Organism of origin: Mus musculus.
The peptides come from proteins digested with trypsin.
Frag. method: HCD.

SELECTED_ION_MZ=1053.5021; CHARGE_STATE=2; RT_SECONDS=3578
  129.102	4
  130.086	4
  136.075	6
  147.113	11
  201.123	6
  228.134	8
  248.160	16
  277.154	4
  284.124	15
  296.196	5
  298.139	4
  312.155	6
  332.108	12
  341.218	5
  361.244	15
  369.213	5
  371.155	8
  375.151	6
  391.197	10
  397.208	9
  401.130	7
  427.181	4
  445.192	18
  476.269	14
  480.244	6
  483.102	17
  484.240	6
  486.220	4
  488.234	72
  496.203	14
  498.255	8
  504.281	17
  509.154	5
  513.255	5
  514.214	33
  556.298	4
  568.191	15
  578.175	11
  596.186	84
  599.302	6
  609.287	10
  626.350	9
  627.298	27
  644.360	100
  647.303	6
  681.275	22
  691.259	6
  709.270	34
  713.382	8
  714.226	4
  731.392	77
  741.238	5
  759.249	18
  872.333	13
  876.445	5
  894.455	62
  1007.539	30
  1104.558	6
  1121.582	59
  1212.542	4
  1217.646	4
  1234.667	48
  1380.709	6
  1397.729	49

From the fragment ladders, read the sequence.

The precursor at m/z 1053.5021 with charge 2+ has a neutral mass of 2104.990 Da.

The y-ion series, read from the C-terminus, with a start of 19.018 (water plus a proton):
y1 147.113: +128.095 = K
y2 248.160: +101.047 = T
y3 361.244: +113.084 = L/I
y4 476.269: +115.025 = D
y6 644.360: +168.091 = a gap (could be A + P, in either order)
y7 731.392: +87.032 = S
y8 894.455: +163.063 = Y
y9 1007.539: +113.084 = L/I
y10 1121.582: +114.043 = N
y11 1234.667: +113.085 = L/I
y12 1397.729: +163.062 = Y
Delta mass, final y ion to intact peptide (MH+): 708.27 = an open gap

b series, read from the N-terminus, beginning at a proton (1.007):
b2 201.123: +200.116 = a gap (could be L/I + S, or T + V, in either order)
b4 445.192: +244.069 = a gap (could be D + E, or M(+15.99) + P, in either order)
b5 596.186: +150.994 = C(+47.98)
b6 709.270: +113.084 = L/I
b7 872.333: +163.063 = Y
b 1212.542: +340.209 = an open gap

The steps fix <200.116><244.069>C(+47.98)LYLNLYS<168.091>DLTK, where a mass stands for residues that they leave open. Mass does not tell L from I, so L stands for either.

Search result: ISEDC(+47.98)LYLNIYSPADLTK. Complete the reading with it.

200.116 = IS (calculated 200.116)
244.069 = ED (calculated 244.070)
168.091 = PA (calculated 168.090)
Calculated mass 2104.987 Da; observed 2104.990 Da.

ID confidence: fairly confident, 90%
Assignments: [(129.102, "y1-H2O"), (130.086, "y1-NH3"), (136.075, "imm(Y)"), (147.113, "y1"), (201.123, "b2"), (228.134, "int LN"), (248.160, "y2"), (277.154, "int LY"), (284.124, "int PAD"), (312.155, "b3-H2O"), (332.108, "int SED"), (341.218, "int LNI"), (361.244, "y3"), (371.155, "int SPAD"), (391.197, "int YLN"), (397.208, "int PADL"), (427.181, "b4-H2O"), (445.192, "b4"), (476.269, "y4"), (483.102, "int SEDC(+47.98)"), (498.255, "int PADLT"), (504.281, "int LYLN"), (509.154, "int EDC(+47.98)L"), (568.191, "a5"), (578.175, "b5-H2O"), (596.186, "b5"), (626.350, "y6-H2O"), (644.360, "y6"), (681.275, "a6"), (691.259, "b6-H2O"), (709.270, "b6"), (713.382, "y7-H2O"), (731.392, "y7"), (872.333, "b7"), (876.445, "y8-H2O"), (894.455, "y8"), (1007.539, "y9"), (1104.558, "y10-NH3"), (1121.582, "y10"), (1212.542, "b10"), (1217.646, "y11-NH3"), (1234.667, "y11"), (1380.709, "y12-NH3"), (1397.729, "y12")]